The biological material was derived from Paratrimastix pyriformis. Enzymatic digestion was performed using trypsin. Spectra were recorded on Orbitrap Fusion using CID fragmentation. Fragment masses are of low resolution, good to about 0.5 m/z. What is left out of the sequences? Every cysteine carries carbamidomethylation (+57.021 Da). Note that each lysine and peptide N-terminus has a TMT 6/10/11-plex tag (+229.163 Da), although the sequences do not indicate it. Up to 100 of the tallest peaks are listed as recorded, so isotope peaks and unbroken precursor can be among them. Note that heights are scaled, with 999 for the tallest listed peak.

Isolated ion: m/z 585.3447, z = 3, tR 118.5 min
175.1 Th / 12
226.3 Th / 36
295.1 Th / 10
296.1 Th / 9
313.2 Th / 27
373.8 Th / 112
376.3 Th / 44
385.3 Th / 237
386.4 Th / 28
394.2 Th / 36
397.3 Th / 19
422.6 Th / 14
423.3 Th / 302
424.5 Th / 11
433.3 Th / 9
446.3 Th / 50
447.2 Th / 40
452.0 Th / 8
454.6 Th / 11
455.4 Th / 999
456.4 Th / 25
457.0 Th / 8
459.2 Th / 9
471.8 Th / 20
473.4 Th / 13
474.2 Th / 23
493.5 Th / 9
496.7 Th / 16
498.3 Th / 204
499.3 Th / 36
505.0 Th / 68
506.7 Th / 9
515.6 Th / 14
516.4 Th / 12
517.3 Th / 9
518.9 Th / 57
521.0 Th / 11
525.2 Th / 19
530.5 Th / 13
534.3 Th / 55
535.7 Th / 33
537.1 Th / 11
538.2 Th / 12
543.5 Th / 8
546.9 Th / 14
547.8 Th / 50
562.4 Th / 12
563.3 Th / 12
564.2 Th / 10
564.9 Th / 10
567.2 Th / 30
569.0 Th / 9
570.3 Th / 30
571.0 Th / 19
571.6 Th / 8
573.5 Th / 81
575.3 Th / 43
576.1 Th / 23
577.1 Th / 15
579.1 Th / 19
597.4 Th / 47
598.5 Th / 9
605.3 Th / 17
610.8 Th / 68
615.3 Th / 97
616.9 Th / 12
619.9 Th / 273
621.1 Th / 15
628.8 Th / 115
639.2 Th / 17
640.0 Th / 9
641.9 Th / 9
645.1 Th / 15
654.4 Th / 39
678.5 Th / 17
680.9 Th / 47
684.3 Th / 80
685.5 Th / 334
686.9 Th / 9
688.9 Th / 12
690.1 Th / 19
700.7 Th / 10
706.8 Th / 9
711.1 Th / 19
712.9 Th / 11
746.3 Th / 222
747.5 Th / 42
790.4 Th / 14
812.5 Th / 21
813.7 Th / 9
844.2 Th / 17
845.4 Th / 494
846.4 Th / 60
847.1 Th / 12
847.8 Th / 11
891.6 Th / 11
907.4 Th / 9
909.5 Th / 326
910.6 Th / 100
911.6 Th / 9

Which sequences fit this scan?
AASGVMVPQSVLPLR
Match probability: 99%

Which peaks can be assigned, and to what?
b6++ = 373.8, y3+ = 385.3, y3+ 13C = 386.4, b7++ = 423.3, y8++ = 455.4, b8++ = 471.8, y4+ = 498.3, y4+ 13C = 499.3, y9++ = 505.0, b9++ = 535.7, y5+ = 597.4, y5+ 13C = 598.5, y11-H2O++ = 610.8, b5+ = 615.3, y11++ or b11-H2O++ = 619.9, b11++ = 628.8, y6+ = 684.3, b12++ = 685.5, b6+ = 746.3, y7+ = 812.5, y7+ 13C = 813.7, b7+ = 845.4, b7+ 13C = 846.4, y8+ = 909.5, y8+ 13C = 910.6

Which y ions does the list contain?
y3, y4, y5, y6, y7, y8 and y9.

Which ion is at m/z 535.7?
Ion: b9++. m/z: 535.7. Corresponds to the first 9 residues (AASGVMVPQ), charge 2+.

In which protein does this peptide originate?
Uncharacterized protein (PAPYR_7973, A0ABQ8UBK2), residues 470 to 484.

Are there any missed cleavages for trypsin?
There are none.